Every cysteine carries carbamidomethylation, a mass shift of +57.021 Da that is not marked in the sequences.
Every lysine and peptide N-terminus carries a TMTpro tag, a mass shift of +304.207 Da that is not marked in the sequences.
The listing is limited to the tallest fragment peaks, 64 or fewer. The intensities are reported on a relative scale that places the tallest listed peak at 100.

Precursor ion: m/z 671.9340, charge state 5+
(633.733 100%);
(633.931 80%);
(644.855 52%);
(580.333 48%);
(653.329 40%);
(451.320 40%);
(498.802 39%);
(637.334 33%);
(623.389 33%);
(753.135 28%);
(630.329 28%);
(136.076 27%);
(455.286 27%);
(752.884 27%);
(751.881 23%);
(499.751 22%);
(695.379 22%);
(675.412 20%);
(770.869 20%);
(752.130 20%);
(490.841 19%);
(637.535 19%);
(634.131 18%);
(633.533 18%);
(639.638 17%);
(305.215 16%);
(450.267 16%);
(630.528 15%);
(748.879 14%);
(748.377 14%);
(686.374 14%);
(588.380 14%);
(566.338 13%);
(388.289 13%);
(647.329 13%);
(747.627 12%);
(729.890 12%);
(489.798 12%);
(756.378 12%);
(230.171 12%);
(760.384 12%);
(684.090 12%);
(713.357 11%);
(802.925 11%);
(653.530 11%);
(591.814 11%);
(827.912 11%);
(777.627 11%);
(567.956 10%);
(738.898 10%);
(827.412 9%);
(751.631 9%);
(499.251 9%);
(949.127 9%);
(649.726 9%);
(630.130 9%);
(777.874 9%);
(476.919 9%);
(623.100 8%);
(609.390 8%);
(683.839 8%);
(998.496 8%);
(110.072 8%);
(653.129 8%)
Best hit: GKDSYETSQLDDQSAET[Phospho]HSHK, tentative, 60%; else GKDSYETSQLDDQS[Phospho]AETHSHK, tentative, 40%
The peaks do not settle the modification site.
Protein match: Osteopontin (SPP1, P10451)
Taxon: Homo sapiens
Ion assignments, taking the likeliest candidate:
(633.733 100%) "unknown";
(633.931 80%) "unknown";
(644.855 52%) "b6 2+";
(580.333 48%) "b5 2+";
(653.329 40%) "unknown";
(451.320 40%) "y1";
(498.802 39%) "b4 2+";
(637.334 33%) "unknown";
(623.389 33%) "unknown";
(753.135 28%) "unknown";
(630.329 28%) "unknown";
(136.076 27%) "Imm-Y";
(455.286 27%) "b3 2+";
(752.884 27%) "unknown";
(751.881 23%) "unknown";
(499.751 22%) "unknown";
(695.379 22%) "b7 2+";
(675.412 20%) "y3";
(770.869 20%) "y11-H3PO4 2+";
(752.130 20%) "unknown";
(490.841 19%) "unknown";
(637.535 19%) "unknown";
(634.131 18%) "unknown";
(633.533 18%) "unknown";
(639.638 17%) "unknown";
(305.215 16%) "intact tag";
(450.267 16%) "unknown";
(630.528 15%) "unknown";
(748.879 14%) "unknown";
(748.377 14%) "unknown";
(686.374 14%) "b7-H2O 2+";
(588.380 14%) "y2";
(566.338 13%) "unknown";
(388.289 13%) "unknown";
(647.329 13%) "unknown";
(747.627 12%) "unknown";
(729.890 12%) "b8-H2O 2+";
(489.798 12%) "b4-H2O 2+";
(756.378 12%) "unknown";
(230.171 12%) "unknown";
(760.384 12%) "unknown";
(684.090 12%) "unknown";
(713.357 11%) "y10-H3PO4 2+";
(802.925 11%) "b9 2+";
(653.530 11%) "unknown";
(591.814 11%) "y8-H3PO4 2+";
(827.912 11%) "y12-H3PO4 2+ isotope";
(777.627 11%) "unknown";
(567.956 10%) "unknown";
(738.898 10%) "b8 2+";
(827.412 9%) "y12-H3PO4 2+";
(751.631 9%) "unknown";
(499.251 9%) "unknown";
(949.127 9%) "unknown";
(649.726 9%) "unknown";
(630.130 9%) "unknown";
(777.874 9%) "unknown";
(476.919 9%) "unknown";
(623.100 8%) "unknown";
(609.390 8%) "unknown";
(683.839 8%) "unknown";
(998.496 8%) "unknown";
(110.072 8%) "Imm-H";
(653.129 8%) "unknown"

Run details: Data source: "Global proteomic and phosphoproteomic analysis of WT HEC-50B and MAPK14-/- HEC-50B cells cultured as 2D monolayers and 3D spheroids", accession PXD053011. Sample organism: Homo sapiens. Experimental condition: strain: HEC-50B; material: cells; time: 12 days culture; extract: phosphopeptides (Fe-NTA enrichment); mixed conditions: wild type and MAPK14 knockout, 2D monolayer and 3D spheroid; fraction: 3. Enzymatic digestion was performed using trypsin. Precursors were fragmented using HCD; instrument: Orbitrap Exploris 480.